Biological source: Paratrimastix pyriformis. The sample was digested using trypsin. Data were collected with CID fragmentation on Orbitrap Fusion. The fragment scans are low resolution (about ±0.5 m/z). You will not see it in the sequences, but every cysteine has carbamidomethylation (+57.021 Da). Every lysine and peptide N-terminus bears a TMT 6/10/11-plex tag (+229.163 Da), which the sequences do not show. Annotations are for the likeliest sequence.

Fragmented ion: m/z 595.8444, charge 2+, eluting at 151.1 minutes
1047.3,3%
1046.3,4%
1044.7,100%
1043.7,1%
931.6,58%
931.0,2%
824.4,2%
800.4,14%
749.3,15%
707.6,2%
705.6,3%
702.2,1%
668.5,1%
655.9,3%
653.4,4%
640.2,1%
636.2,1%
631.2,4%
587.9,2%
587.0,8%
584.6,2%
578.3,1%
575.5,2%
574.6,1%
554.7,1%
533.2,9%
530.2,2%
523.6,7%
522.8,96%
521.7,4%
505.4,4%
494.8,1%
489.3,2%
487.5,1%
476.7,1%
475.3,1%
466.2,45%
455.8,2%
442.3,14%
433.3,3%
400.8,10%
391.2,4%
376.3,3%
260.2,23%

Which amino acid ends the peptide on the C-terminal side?
Q, that is, glutamine.

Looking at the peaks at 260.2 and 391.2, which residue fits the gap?
The observed gap, 131.0, agrees with the residue mass of methionine (M), 131.0.

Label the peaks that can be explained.
* 260.2 = y2
* 391.2 = y3
* 749.3 = y6
* 442.3 = b2
* 653.4 = b4
* 800.4 = b5
* 931.6 = b6
* 1044.7 = b7
* 587.0 = parent-H2O^2

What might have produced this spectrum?
- VIPNFMIQ | very high, 99%

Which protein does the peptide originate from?
Peptidyl-prolyl cis-trans isomerase (PAPYR_2271, A0ABQ8US09), residues 101 to 108.

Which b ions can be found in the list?
b2, b4, b5, b6 and b7.

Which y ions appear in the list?
y2, y3 and y6.

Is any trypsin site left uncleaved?
No site was missed.